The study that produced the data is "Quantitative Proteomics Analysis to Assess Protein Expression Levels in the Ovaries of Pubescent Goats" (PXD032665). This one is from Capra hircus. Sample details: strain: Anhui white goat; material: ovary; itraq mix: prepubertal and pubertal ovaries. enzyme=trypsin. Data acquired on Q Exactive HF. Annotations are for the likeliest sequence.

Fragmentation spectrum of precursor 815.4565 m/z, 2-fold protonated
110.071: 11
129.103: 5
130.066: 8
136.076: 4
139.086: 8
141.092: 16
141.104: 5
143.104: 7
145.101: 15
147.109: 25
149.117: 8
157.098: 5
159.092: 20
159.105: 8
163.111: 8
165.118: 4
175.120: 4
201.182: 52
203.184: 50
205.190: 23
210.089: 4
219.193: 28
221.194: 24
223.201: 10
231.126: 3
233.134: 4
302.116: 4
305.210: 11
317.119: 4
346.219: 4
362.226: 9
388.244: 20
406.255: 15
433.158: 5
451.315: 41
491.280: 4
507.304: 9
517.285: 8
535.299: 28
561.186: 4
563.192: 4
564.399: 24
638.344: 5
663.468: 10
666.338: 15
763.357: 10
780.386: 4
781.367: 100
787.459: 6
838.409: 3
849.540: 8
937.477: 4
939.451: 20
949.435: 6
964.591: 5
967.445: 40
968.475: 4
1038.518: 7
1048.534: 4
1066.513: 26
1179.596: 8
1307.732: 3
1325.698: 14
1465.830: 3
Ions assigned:
Imm-W 159.092
whole tag 305.210
b1 406.255
y1 451.315
a2 507.304
b2-18 517.285
b2 535.299
y2 564.399
a3 638.344
y3 663.468
b3 666.338
b4-18 763.357
b4 781.367
y4 849.540
a5 939.451
b5-18 949.435
b5 967.445
a6 1038.518
b6 1066.513
b7 1179.596
Best candidate: [+304.2054]-TEMDWVLK[+304.2054]
How sure: firm
Mods: an iTRAQ 8-plex tag on the N-terminus and an iTRAQ 8-plex tag on K8
Chemical formula: C60[13C]14H120N16[15N]2O20S
Error: -4.5 ppm
Cleavages seen: 7 of 7
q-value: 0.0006
Measured neutral mass: 1628.898 Da
Residues the ladder does not order: none